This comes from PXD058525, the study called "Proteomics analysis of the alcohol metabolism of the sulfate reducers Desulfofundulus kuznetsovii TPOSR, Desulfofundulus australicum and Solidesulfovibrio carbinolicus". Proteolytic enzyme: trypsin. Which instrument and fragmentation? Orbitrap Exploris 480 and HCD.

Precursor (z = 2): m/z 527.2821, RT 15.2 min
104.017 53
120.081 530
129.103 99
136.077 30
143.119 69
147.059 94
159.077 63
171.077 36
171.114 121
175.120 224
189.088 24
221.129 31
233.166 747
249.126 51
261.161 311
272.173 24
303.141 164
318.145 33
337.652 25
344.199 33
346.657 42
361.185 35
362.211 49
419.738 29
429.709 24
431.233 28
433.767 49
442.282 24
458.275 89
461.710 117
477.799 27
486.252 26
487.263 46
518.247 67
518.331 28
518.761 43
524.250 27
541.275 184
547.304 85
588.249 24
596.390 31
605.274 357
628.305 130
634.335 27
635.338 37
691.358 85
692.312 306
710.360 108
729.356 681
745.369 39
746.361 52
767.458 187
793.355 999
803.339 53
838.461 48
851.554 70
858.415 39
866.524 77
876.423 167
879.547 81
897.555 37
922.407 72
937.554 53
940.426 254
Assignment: TNKYGAMLR
Estimated confidence: 90%
Mods: none
Elemental formula: C45H76N14O13S
Monoisotopic mass: 1052.5437 Da
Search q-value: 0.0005
Measured neutral mass: 1052.550 Da
Order not shown by the fragments: T1-N2, G5-L8
Peaks accounted for:
| m/z | ion |
|---|---|
| 136.08 | imm(Y) |
| 175.12 | y1 |
| 344.20 | b3 |
| 419.74 | y7^2 |
| 518.76 | prec-NH3^2 |
| 547.30 | y5 |
| 710.36 | y6 |
| 838.46 | y7 |
Likely also present: IFTSPM(ox)GER, charge 2, m/z 527.26; its peaks: b2 261.16, y3 361.19, b3 362.21, y5 605.27, y7 793.36, y8 940.43